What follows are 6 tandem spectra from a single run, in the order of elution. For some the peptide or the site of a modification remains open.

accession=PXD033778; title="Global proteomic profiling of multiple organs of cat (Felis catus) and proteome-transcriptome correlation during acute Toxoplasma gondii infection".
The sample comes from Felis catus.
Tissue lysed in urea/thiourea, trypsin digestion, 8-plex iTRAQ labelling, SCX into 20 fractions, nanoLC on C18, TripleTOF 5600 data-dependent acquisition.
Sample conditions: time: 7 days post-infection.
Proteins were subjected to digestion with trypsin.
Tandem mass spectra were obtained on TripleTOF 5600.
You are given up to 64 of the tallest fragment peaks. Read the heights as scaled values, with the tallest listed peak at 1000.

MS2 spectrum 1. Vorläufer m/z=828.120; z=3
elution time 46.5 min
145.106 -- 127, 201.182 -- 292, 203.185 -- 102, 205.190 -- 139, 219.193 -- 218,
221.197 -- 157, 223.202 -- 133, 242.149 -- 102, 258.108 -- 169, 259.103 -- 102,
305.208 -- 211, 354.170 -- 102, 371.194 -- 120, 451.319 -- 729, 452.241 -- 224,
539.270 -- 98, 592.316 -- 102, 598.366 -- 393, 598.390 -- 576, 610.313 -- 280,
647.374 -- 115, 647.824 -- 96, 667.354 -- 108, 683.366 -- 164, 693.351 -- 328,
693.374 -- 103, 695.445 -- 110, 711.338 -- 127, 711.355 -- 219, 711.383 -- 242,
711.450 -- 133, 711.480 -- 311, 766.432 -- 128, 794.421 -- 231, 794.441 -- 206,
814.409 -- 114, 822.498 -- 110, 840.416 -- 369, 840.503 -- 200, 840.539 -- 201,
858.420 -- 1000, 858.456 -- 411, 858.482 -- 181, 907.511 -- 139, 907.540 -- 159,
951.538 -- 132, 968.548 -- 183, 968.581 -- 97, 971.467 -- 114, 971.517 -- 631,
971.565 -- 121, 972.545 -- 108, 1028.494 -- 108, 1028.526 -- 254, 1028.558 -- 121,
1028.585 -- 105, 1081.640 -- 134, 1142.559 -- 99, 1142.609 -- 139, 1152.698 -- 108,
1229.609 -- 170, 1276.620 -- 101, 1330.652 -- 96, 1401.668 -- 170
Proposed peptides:
* (itraq8)-M(ox)SATFIGNSTAIQELFK(itraq8) | 75%
* (itraq8)-M(ox)ASTFIGNSTAIQELFK(itraq8) | 25%
More than one sequence is compatible with the scan.
Fragment ions for the leading candidate:
145.106 -- 127 ?, 201.182 -- 292 ?, 203.185 -- 102 ?, 205.190 -- 139 ?, 219.193 -- 218 ?,
221.197 -- 157 ?, 223.202 -- 133 ?, 242.149 -- 102 int(IQ), 258.108 -- 169 int(QE), 259.103 -- 102 int(GNS),
305.208 -- 211 tag ion, 354.170 -- 102 ?, 371.194 -- 120 ?, 451.319 -- 729 y1, 452.241 -- 224 b1,
539.270 -- 98 b2, 592.316 -- 102 b3-H2O, 598.366 -- 393 ?, 598.390 -- 576 y2, 610.313 -- 280 b3,
647.374 -- 115 ?, 647.824 -- 96 ?, 667.354 -- 108 ?, 683.366 -- 164 a4, 693.351 -- 328 b4-H2O,
693.374 -- 103 ?, 695.445 -- 110 ?, 711.338 -- 127 ?, 711.355 -- 219 b4, 711.383 -- 242 ?,
711.450 -- 133 ?, 711.480 -- 311 y3, 766.432 -- 128 ?, 794.421 -- 231 ?, 794.441 -- 206 ?,
814.409 -- 114 ?, 822.498 -- 110 y4-H2O, 840.416 -- 369 b5-H2O, 840.503 -- 200 y4, 840.539 -- 201 ?,
858.420 -- 1000 b5, 858.456 -- 411 ?, 858.482 -- 181 ?, 907.511 -- 139 b6-CH4SO, 907.540 -- 159 ?,
951.538 -- 132 y5-NH3, 968.548 -- 183 ?, 968.581 -- 97 y5, 971.467 -- 114 ?, 971.517 -- 631 b6,
971.565 -- 121 ?, 972.545 -- 108 y15^2+, 1028.494 -- 108 ?, 1028.526 -- 254 b7, 1028.558 -- 121 ?,
1028.585 -- 105 ?, 1081.640 -- 134 y6, 1142.559 -- 99 b8, 1142.609 -- 139 ?, 1152.698 -- 108 y7,
1229.609 -- 170 b9, 1276.620 -- 101 ?, 1330.652 -- 96 b10, 1401.668 -- 170 b11

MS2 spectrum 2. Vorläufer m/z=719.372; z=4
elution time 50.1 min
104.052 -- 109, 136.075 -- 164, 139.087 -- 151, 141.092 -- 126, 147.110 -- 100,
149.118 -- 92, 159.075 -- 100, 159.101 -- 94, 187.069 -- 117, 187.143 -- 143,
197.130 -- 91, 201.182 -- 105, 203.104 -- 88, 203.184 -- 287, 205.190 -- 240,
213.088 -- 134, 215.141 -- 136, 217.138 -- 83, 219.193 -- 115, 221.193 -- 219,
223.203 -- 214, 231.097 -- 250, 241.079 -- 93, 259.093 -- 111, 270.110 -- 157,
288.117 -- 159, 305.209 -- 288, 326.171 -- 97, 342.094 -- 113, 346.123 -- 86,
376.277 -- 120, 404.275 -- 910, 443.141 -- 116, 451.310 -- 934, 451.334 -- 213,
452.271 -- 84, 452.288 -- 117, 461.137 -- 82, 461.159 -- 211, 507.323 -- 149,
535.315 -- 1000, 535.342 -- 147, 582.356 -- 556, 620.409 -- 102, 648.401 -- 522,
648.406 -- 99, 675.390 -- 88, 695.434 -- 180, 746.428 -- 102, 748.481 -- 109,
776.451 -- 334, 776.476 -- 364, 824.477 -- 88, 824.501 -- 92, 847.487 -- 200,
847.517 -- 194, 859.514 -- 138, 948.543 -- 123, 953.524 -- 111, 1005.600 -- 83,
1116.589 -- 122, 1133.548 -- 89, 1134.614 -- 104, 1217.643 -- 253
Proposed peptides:
* (itraq8)-VMLQATGETITEDDIEELMK(itraq8) | 99%
Elemental formula: C109[13C]14H208N28[15N]2O43S2 | Bonds covered: 12 of 19 | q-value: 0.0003 | Taxon: Felis catus
Fragment ions:
104.052 -- 109 immonium M, 136.075 -- 164 ?, 139.087 -- 151 ?, 141.092 -- 126 ?, 147.110 -- 100 ?,
149.118 -- 92 ?, 159.075 -- 100 int(TG), 159.101 -- 94 ?, 187.069 -- 117 int(GE), 187.143 -- 143 ?,
197.130 -- 91 ?, 201.182 -- 105 ?, 203.104 -- 88 ?, 203.184 -- 287 ?, 205.190 -- 240 ?,
213.088 -- 134 ?, 215.141 -- 136 ?, 217.138 -- 83 ?, 219.193 -- 115 ?, 221.193 -- 219 ?,
223.203 -- 214 ?, 231.097 -- 250 int(ET), 241.079 -- 93 ?, 259.093 -- 111 ?, 270.110 -- 157 ?,
288.117 -- 159 int(TGE), 305.209 -- 288 tag ion, 326.171 -- 97 ?, 342.094 -- 113 ?, 346.123 -- 86 int(TED),
376.277 -- 120 a1, 404.275 -- 910 b1, 443.141 -- 116 ?, 451.310 -- 934 y1, 451.334 -- 213 ?,
452.271 -- 84 ?, 452.288 -- 117 ?, 461.137 -- 82 ?, 461.159 -- 211 ?, 507.323 -- 149 a2,
535.315 -- 1000 b2, 535.342 -- 147 ?, 582.356 -- 556 y2, 620.409 -- 102 a3, 648.401 -- 522 ?,
648.406 -- 99 b3, 675.390 -- 88 ?, 695.434 -- 180 y3, 746.428 -- 102 ?, 748.481 -- 109 ?,
776.451 -- 334 ?, 776.476 -- 364 b4, 824.477 -- 88 y4, 824.501 -- 92 ?, 847.487 -- 200 b5,
847.517 -- 194 ?, 859.514 -- 138 ?, 948.543 -- 123 b6, 953.524 -- 111 y5, 1005.600 -- 83 ?,
1116.589 -- 122 b8-H2O, 1133.548 -- 89 ?, 1134.614 -- 104 b8, 1217.643 -- 253 b9-H2O

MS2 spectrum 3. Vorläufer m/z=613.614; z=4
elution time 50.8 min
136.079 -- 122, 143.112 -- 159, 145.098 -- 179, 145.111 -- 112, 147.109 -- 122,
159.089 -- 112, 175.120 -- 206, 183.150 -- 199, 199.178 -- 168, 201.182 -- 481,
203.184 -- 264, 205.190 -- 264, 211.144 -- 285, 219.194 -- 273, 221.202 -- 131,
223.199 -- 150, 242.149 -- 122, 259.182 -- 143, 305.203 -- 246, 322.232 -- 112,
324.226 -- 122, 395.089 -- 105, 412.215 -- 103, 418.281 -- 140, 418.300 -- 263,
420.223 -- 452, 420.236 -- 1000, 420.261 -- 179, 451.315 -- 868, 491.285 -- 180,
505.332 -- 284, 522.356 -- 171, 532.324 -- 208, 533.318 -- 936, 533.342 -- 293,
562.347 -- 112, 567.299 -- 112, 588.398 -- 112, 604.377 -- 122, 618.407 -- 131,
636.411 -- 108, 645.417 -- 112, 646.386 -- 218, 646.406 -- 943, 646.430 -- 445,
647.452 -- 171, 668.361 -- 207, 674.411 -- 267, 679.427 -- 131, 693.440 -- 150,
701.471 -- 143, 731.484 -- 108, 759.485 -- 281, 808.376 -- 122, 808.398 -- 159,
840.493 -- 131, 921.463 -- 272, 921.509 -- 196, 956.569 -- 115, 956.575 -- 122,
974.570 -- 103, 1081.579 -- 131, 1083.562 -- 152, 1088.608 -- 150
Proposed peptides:
* (itraq8)-DIILQSNPLLEAFGNAK(itraq8) | 90%
Elemental formula: C97[13C]14H183N27[15N]2O32 | Bonds covered: 10 of 16 | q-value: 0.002
Fragment ions:
136.079 -- 122 ?, 143.112 -- 159 ?, 145.098 -- 179 ?, 145.111 -- 112 ?, 147.109 -- 122 ?,
159.089 -- 112 ?, 175.120 -- 206 ?, 183.150 -- 199 ?, 199.178 -- 168 ?, 201.182 -- 481 ?,
203.184 -- 264 ?, 205.190 -- 264 ?, 211.144 -- 285 ?, 219.194 -- 273 ?, 221.202 -- 131 ?,
223.199 -- 150 ?, 242.149 -- 122 ?, 259.182 -- 143 ?, 305.203 -- 246 ?, 322.232 -- 112 ?,
324.226 -- 122 int(PLL), 395.089 -- 105 ?, 412.215 -- 103 int(SNPL), 418.281 -- 140 ?, 418.300 -- 263 ?,
420.223 -- 452 ?, 420.236 -- 1000 b1, 420.261 -- 179 ?, 451.315 -- 868 y1, 491.285 -- 180 ?,
505.332 -- 284 a2, 522.356 -- 171 y2, 532.324 -- 208 ?, 533.318 -- 936 b2, 533.342 -- 293 ?,
562.347 -- 112 ?, 567.299 -- 112 ?, 588.398 -- 112 ?, 604.377 -- 122 ?, 618.407 -- 131 a3,
636.411 -- 108 y3, 645.417 -- 112 ?, 646.386 -- 218 ?, 646.406 -- 943 b3, 646.430 -- 445 ?,
647.452 -- 171 ?, 668.361 -- 207 ?, 674.411 -- 267 ?, 679.427 -- 131 ?, 693.440 -- 150 ?,
701.471 -- 143 ?, 731.484 -- 108 ?, 759.485 -- 281 b4, 808.376 -- 122 ?, 808.398 -- 159 ?,
840.493 -- 131 y5, 921.463 -- 272 ?, 921.509 -- 196 ?, 956.569 -- 115 b6-H2O, 956.575 -- 122 ?,
974.570 -- 103 b6, 1081.579 -- 131 ?, 1083.562 -- 152 ?, 1088.608 -- 150 b7

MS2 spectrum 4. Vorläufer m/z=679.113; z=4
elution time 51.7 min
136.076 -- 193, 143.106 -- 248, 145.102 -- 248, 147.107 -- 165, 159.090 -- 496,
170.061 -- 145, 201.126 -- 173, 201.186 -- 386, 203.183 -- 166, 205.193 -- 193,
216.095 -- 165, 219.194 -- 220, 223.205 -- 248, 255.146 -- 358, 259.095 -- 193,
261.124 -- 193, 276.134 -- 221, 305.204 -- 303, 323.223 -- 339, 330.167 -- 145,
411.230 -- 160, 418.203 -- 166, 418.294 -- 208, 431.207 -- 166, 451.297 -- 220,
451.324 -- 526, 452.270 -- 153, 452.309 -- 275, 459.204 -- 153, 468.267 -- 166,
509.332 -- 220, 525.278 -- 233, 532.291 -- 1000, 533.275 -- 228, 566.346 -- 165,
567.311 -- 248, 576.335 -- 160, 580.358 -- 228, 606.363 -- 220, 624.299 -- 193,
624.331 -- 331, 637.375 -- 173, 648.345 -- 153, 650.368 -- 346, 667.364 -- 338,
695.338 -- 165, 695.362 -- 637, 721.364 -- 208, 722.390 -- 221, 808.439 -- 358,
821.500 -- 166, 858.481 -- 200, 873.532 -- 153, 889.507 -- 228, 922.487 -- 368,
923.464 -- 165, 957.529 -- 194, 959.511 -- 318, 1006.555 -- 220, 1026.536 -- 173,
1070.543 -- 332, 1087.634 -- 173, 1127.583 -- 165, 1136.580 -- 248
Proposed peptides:
* (itraq8)-FDGALNVDLTEFQTNLVPYPR | 90%
Elemental formula: C117[13C]7H189N30[15N]O37 | Bonds covered: 8 of 20 | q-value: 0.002
Fragment ions:
136.076 -- 193 immonium Y, 143.106 -- 248 ?, 145.102 -- 248 ?, 147.107 -- 165 ?, 159.090 -- 496 ?,
170.061 -- 145 ?, 201.126 -- 173 ?, 201.186 -- 386 ?, 203.183 -- 166 ?, 205.193 -- 193 ?,
216.095 -- 165 ?, 219.194 -- 220 ?, 223.205 -- 248 ?, 255.146 -- 358 y2-NH3, 259.095 -- 193 ?,
261.124 -- 193 ?, 276.134 -- 221 ?, 305.204 -- 303 ?, 323.223 -- 339 ?, 330.167 -- 145 int(DLT),
411.230 -- 160 ?, 418.203 -- 166 y3-NH3, 418.294 -- 208 ?, 431.207 -- 166 ?, 451.297 -- 220 ?,
451.324 -- 526 ?, 452.270 -- 153 ?, 452.309 -- 275 ?, 459.204 -- 153 int(DLTE), 468.267 -- 166 ?,
509.332 -- 220 ?, 525.278 -- 233 ?, 532.291 -- 1000 y4, 533.275 -- 228 ?, 566.346 -- 165 ?,
567.311 -- 248 b2, 576.335 -- 160 ?, 580.358 -- 228 ?, 606.363 -- 220 ?, 624.299 -- 193 ?,
624.331 -- 331 b3, 637.375 -- 173 ?, 648.345 -- 153 ?, 650.368 -- 346 ?, 667.364 -- 338 a4,
695.338 -- 165 ?, 695.362 -- 637 b4, 721.364 -- 208 ?, 722.390 -- 221 ?, 808.439 -- 358 b5,
821.500 -- 166 ?, 858.481 -- 200 y7, 873.532 -- 153 ?, 889.507 -- 228 ?, 922.487 -- 368 b6,
923.464 -- 165 ?, 957.529 -- 194 ?, 959.511 -- 318 ?, 1006.555 -- 220 ?, 1026.536 -- 173 ?,
1070.543 -- 332 y9-NH3, 1087.634 -- 173 ?, 1127.583 -- 165 ?, 1136.580 -- 248 b8

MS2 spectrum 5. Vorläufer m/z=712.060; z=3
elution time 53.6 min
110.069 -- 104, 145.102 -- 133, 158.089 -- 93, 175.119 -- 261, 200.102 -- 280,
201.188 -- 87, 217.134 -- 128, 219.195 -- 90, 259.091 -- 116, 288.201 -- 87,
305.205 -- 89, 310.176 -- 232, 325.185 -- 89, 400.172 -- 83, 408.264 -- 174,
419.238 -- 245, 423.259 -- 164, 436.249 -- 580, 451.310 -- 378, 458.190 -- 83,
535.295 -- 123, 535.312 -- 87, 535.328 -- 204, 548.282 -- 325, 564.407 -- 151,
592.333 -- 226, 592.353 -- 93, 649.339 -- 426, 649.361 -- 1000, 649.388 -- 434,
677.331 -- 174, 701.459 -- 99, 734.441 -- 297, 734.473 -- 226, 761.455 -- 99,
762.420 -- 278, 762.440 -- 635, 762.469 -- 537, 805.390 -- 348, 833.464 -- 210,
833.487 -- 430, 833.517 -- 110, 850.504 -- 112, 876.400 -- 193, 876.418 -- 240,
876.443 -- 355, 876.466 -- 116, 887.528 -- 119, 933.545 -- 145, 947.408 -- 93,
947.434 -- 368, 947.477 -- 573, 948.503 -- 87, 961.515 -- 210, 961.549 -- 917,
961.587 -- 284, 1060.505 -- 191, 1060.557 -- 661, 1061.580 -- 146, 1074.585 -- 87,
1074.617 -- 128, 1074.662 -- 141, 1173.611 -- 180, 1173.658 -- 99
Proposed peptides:
* (itraq8)-MVGGIAQIIAAQEEMLR | 99%
Elemental formula: C85[13C]7H160N25[15N]O27S2 | Bonds covered: 16 of 16 | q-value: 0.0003 | Taxon: Felis catus
Fragment ions:
110.069 -- 104 ?, 145.102 -- 133 ?, 158.089 -- 93 ?, 175.119 -- 261 y1, 200.102 -- 280 int(AQ),
201.188 -- 87 ?, 217.134 -- 128 ?, 219.195 -- 90 ?, 259.091 -- 116 int(EE), 288.201 -- 87 y2,
305.205 -- 89 ?, 310.176 -- 232 ?, 325.185 -- 89 ?, 400.172 -- 83 ?, 408.264 -- 174 a1,
419.238 -- 245 y3, 423.259 -- 164 ?, 436.249 -- 580 b1, 451.310 -- 378 ?, 458.190 -- 83 int(AQEE),
535.295 -- 123 ?, 535.312 -- 87 ?, 535.328 -- 204 b2, 548.282 -- 325 y4, 564.407 -- 151 ?,
592.333 -- 226 ?, 592.353 -- 93 b3, 649.339 -- 426 ?, 649.361 -- 1000 b4, 649.388 -- 434 ?,
677.331 -- 174 y5, 701.459 -- 99 ?, 734.441 -- 297 ?, 734.473 -- 226 ?, 761.455 -- 99 ?,
762.420 -- 278 ?, 762.440 -- 635 b5, 762.469 -- 537 ?, 805.390 -- 348 y6, 833.464 -- 210 ?,
833.487 -- 430 b6, 833.517 -- 110 ?, 850.504 -- 112 ?, 876.400 -- 193 ?, 876.418 -- 240 y7,
876.443 -- 355 ?, 876.466 -- 116 ?, 887.528 -- 119 ?, 933.545 -- 145 a7, 947.408 -- 93 ?,
947.434 -- 368 ?, 947.477 -- 573 y8, 948.503 -- 87 ?, 961.515 -- 210 ?, 961.549 -- 917 b7,
961.587 -- 284 ?, 1060.505 -- 191 ?, 1060.557 -- 661 y9, 1061.580 -- 146 ?, 1074.585 -- 87 ?,
1074.617 -- 128 b8, 1074.662 -- 141 ?, 1173.611 -- 180 y10, 1173.658 -- 99 ?

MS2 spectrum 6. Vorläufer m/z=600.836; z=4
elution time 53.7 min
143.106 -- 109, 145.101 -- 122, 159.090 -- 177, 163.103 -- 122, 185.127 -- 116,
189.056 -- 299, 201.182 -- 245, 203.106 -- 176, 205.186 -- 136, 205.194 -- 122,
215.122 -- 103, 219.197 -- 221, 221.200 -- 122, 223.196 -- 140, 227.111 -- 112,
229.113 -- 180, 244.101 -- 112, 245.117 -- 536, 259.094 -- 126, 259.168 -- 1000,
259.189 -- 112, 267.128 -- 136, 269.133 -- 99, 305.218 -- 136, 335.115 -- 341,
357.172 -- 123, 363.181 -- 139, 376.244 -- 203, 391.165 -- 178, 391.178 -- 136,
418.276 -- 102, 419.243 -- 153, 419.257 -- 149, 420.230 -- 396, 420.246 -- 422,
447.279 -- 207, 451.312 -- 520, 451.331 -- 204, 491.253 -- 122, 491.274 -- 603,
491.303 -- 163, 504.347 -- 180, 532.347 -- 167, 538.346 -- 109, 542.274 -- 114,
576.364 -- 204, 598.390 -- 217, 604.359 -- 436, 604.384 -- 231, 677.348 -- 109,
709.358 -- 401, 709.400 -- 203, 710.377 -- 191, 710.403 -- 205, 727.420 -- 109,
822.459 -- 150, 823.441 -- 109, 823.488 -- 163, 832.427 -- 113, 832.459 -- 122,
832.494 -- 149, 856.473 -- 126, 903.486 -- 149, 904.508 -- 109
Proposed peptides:
* (itraq8)-DAILDALENLTAEEFK(itraq8) | 99%
Elemental formula: C93[13C]14H174N24[15N]2O35 | Bonds covered: 8 of 15 | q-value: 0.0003 | Taxon: Felis catus
Fragment ions:
143.106 -- 109 ?, 145.101 -- 122 ?, 159.090 -- 177 ?, 163.103 -- 122 ?, 185.127 -- 116 ?,
189.056 -- 299 ?, 201.182 -- 245 ?, 203.106 -- 176 ?, 205.186 -- 136 ?, 205.194 -- 122 ?,
215.122 -- 103 ?, 219.197 -- 221 ?, 221.200 -- 122 ?, 223.196 -- 140 ?, 227.111 -- 112 ?,
229.113 -- 180 ?, 244.101 -- 112 ?, 245.117 -- 536 ?, 259.094 -- 126 ?, 259.168 -- 1000 ?,
259.189 -- 112 ?, 267.128 -- 136 ?, 269.133 -- 99 ?, 305.218 -- 136 ?, 335.115 -- 341 ?,
357.172 -- 123 ?, 363.181 -- 139 ?, 376.244 -- 203 ?, 391.165 -- 178 ?, 391.178 -- 136 ?,
418.276 -- 102 ?, 419.243 -- 153 ?, 419.257 -- 149 ?, 420.230 -- 396 y4-NH3^2+, 420.246 -- 422 b1,
447.279 -- 207 ?, 451.312 -- 520 y1, 451.331 -- 204 ?, 491.253 -- 122 ?, 491.274 -- 603 b2,
491.303 -- 163 ?, 504.347 -- 180 ?, 532.347 -- 167 ?, 538.346 -- 109 ?, 542.274 -- 114 ?,
576.364 -- 204 a3, 598.390 -- 217 y2, 604.359 -- 436 b3, 604.384 -- 231 ?, 677.348 -- 109 ?,
709.358 -- 401 ?, 709.400 -- 203 ?, 710.377 -- 191 ?, 710.403 -- 205 y3-NH3, 727.420 -- 109 y3,
822.459 -- 150 ?, 823.441 -- 109 ?, 823.488 -- 163 ?, 832.427 -- 113 ?, 832.459 -- 122 b5,
832.494 -- 149 ?, 856.473 -- 126 y4, 903.486 -- 149 ?, 904.508 -- 109 ?